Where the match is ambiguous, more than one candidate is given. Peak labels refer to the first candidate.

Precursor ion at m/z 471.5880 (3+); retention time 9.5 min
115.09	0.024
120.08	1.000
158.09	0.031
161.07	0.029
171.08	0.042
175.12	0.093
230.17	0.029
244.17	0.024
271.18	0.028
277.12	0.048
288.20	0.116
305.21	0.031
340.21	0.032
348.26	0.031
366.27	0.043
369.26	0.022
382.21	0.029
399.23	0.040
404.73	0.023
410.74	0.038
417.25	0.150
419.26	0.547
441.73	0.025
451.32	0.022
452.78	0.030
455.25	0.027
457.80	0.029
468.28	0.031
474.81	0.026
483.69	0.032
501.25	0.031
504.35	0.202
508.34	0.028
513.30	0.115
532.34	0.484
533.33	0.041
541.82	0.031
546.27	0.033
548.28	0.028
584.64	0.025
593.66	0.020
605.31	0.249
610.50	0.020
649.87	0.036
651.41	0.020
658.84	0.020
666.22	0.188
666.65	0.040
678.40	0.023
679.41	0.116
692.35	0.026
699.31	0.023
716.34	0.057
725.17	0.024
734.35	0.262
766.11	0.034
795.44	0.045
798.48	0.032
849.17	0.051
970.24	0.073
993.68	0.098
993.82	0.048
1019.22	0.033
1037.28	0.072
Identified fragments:
175.12  y1 +R
288.20  y2 +L
417.25  y3 +E
548.28  y4 +M
605.31  y5 +G
734.35  y6 +E
419.26  b1 +(tmtpro)-N
532.34  b2 +I
679.41  b3 +F
158.09  y1-NH3
271.18  y2-NH3
399.23  y3-H2O
716.34  y6-H2O
504.35  a2
651.41  a3
120.08  immonium F
305.21  intact tag
Proposed sequence: (tmtpro)-NIFEGMELR
Assignment confidence: 0.99
Modified residues: a TMTpro tag on the N-terminus
Backbone bonds with an ion: 8 of 8
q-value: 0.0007
Observed mass: 1411.742 Da
Specificity: one end was not made by the enzyme
Order not fixed by the main ion series: none

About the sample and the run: Organism of origin: Homo sapiens. Sample conditions: run type: fraction series; material: spinal cord tissue; extract: high-pH reversed-phase peptide fraction; fraction: 86. The protease here was trypsin. Spectra were acquired by HCD fragmentation; the instrument was Orbitrap Astral.